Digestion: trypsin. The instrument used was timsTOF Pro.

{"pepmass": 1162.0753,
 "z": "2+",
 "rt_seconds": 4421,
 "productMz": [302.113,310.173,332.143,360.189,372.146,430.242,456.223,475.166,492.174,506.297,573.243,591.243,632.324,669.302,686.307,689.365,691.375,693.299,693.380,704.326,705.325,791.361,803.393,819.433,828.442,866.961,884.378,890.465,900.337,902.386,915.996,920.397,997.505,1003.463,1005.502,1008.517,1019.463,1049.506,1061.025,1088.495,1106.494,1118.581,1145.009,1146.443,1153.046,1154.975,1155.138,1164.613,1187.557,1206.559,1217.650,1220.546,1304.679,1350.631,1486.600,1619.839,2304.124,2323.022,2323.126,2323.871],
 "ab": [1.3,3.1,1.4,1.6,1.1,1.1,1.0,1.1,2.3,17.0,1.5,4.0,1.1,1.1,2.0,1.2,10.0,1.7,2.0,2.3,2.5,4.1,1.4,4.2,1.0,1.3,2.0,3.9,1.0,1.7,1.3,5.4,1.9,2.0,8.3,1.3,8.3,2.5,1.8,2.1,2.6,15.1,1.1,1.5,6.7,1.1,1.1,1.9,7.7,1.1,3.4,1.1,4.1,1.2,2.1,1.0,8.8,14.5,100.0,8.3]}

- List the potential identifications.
  TTEC(cam)VLSEVSVIDAQGQPVYK (prob. 0.99)

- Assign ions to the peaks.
  - y_2+, 310.173
- b_3+, 332.143
- int. PVY, 360.189
- b_4+, 492.174
- y_4+, 506.297
- b_5+, 591.243
- b_6-H2O+, 686.307
- y_6+, 691.375
- y_13-H2O++, 693.380
- b_6+, 704.326
- b_7+, 791.361
- y_7+, 819.433
- y_16++, 866.961
- y_8+, 890.465
- b_8-H2O+, 902.386
- b_8+, 920.397
- y_9+, 1005.502
- b_9+, 1019.463
- y_19++, 1061.025
- b_10-H2O+, 1088.495
- b_10+, 1106.494
- y_10+, 1118.581
- b_11-H2O+, 1187.557
- y_11+, 1217.650
- y_12+, 1304.679
- y_15+, 1619.839
- p+, 2323.126